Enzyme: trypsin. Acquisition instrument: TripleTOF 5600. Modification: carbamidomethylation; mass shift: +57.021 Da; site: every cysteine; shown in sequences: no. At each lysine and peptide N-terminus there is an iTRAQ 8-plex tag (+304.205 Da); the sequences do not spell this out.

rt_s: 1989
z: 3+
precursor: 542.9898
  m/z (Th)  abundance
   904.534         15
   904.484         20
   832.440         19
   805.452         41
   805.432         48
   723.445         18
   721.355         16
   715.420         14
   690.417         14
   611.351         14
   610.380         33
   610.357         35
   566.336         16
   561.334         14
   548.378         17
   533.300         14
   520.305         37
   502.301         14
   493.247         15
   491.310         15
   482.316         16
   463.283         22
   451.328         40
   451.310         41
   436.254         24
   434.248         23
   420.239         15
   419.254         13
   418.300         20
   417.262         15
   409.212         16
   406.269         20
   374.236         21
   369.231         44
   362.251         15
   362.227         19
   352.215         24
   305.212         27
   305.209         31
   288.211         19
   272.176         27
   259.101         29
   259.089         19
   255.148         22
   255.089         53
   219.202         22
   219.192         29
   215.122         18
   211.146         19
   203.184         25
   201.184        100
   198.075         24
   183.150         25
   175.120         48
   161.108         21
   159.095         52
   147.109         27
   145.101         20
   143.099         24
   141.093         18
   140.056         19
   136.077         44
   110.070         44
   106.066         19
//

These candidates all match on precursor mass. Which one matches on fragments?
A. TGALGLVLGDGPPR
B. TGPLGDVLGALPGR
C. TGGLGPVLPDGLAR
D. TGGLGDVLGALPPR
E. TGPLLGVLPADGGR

D fits best.

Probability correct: 0.99
Marked peaks:
ion	m/z
y(1)	175.120
y(2)	272.176
y(3)	369.231
y(4)	482.316
y(6)	610.357
y(7)	723.445
y(7)^2+	362.227
y(13)^2+	611.351
b(2)	463.283
b(3)	520.305
b(5)	690.417
b(6)	805.432
y(2)-17	255.148
b(3)-18	502.301
tag ion	305.212